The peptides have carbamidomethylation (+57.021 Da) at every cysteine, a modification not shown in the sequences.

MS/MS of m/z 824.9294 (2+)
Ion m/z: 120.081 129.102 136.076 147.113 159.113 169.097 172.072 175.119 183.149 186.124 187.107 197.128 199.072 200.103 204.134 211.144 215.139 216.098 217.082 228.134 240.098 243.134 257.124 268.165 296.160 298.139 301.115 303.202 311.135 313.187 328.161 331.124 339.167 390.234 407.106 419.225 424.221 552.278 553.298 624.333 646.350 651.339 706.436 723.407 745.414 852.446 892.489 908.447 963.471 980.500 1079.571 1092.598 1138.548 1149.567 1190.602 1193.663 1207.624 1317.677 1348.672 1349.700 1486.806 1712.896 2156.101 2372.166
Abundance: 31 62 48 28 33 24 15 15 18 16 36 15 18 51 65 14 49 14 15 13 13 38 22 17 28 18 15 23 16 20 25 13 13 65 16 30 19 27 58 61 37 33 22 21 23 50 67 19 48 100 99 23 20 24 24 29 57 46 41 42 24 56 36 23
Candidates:
1. ELAQQVQEVAYSVGK: 99%
Formula: C72H117N19O25 | Theoretical neutral mass: 1647.8468 Da | Share of listed intensity explained: 60% | Bonds covered: 12 of 14 | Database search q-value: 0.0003 | Source protein: RNA helicase (NEMVEDRAFT_v1g114611, A7SDX5) | Taxon: Nematostella vectensis
Assigned peaks: {"129.10": "y1-H2O", "136.08": "Y immonium", "147.11": "y1", "186.12": "y2-H2O", "187.11": "y2-NH3", "200.10": "internal AQ", "204.13": "y2", "215.14": "a2", "228.13": "internal QV", "243.13": "b2", "257.12": "internal QQ", "296.16": "b3-H2O", "303.20": "y3", "313.19": "internal LAQ", "328.16": "internal AQQ", "390.23": "y4", "424.22": "b4-H2O", "552.28": "b5-H2O", "553.30": "y5", "624.33": "y6", "651.34": "b6-H2O", "723.41": "y7", "852.45": "y8", "908.45": "b8-H2O", "963.47": "y9-NH3", "980.50": "y9", "1079.57": "y10", "1190.60": "y11-NH3", "1207.62": "y11", "1317.68": "y12-H2O"}

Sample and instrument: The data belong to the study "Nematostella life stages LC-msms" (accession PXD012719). The biological source of the sample is Nematostella vectensis. Enzyme: trypsin. Instrument: Q Exactive. Where isotope peaks gave a fragment's charge, it was converted to its singly charged m/z.